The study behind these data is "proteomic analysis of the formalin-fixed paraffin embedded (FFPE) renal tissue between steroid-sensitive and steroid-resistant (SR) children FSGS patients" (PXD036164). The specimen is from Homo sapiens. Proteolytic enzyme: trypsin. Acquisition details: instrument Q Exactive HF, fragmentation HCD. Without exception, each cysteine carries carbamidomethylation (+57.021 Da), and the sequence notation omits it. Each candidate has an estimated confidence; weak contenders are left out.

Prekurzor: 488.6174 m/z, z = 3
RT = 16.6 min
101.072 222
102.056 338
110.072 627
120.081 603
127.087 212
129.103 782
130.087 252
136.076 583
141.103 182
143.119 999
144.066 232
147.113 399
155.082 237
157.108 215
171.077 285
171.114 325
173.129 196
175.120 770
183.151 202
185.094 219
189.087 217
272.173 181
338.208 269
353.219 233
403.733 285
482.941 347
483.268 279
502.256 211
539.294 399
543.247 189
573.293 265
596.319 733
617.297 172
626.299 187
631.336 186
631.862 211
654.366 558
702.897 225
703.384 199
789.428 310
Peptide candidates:
#1 RPAPPRPATFPTR | high
PTMs: none
Calculated mass: 1462.8157 Da
Matched intensity: 23%
Bonds covered: 3 of 12
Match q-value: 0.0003
Taxon: Homo sapiens
Assigned peaks: 175.120 is y1, 789.428 is y7, 654.366 is y12++, 338.208 is b6++, 157.108 is y1-H2O, 482.941 is precursor-NH3+++, 120.081 is imm F